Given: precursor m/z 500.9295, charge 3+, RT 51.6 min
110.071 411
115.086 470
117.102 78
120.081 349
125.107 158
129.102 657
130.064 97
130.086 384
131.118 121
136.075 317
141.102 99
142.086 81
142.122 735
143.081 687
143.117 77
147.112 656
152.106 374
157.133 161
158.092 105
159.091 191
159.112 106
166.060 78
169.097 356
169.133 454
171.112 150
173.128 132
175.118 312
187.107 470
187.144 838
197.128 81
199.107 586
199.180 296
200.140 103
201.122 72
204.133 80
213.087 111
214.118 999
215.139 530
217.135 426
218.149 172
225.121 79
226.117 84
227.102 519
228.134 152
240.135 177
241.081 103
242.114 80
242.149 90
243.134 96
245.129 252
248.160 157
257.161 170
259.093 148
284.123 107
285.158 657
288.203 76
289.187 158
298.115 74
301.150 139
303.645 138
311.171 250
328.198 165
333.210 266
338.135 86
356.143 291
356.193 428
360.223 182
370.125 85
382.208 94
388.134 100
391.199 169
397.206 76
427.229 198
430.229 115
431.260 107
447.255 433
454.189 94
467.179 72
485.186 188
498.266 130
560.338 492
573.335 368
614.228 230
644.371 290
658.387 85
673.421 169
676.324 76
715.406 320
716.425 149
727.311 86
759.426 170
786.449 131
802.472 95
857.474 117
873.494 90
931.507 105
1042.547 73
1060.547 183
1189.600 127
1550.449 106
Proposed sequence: LTPEEEEILNK[Carboxymethyl]K (confidence 0.75)
Observed mass: 1499.767 Da
Peak identities: y1-H2O (129.102); y1-NH3 (130.086); y1 (147.112); a2 (187.144); b2-H2O (197.128); b2 (215.139); y2 (333.210); y3-NH3 (430.229); y3 (447.255); y4 (560.338); y5 (673.421); y6 (802.472); y7 (931.507); y8-H2O (1042.547); y8 (1060.547); y9 (1189.600)

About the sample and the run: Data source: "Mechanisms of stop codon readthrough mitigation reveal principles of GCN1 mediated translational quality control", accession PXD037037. The study covers Caenorhabditis elegans and Homo sapiens. The digest was prepared with trypsin. Instrument = Q Exactive HF; fragmentation = HCD.